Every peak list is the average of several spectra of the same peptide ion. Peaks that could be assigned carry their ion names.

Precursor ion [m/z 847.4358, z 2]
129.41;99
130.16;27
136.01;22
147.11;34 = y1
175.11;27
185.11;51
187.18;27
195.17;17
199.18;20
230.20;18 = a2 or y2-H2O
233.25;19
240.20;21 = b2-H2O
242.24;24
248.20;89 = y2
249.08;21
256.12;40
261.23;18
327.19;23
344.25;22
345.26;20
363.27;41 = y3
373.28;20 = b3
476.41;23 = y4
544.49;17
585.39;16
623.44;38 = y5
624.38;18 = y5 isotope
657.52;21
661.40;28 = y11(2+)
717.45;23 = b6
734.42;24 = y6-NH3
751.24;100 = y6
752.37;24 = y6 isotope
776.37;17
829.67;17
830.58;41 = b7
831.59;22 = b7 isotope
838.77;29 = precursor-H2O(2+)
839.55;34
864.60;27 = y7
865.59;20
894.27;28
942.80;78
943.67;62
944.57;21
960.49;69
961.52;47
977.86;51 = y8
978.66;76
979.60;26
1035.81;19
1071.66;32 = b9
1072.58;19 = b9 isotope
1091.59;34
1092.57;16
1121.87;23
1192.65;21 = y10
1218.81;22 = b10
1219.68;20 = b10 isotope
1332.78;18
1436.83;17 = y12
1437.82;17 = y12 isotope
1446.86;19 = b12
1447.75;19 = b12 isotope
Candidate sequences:
1. KEDESQLLQFLDTK	0.99
Modified residues: none
Formula: C74H120N18O27
Calculated mass: 1692.8570 Da
Stretches of unproven order: K1-E2, S5-Q6

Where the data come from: Species of origin: Zea mays. Ion dissociation was performed by HCD. Fragment masses are of low resolution, good to about 0.5 m/z.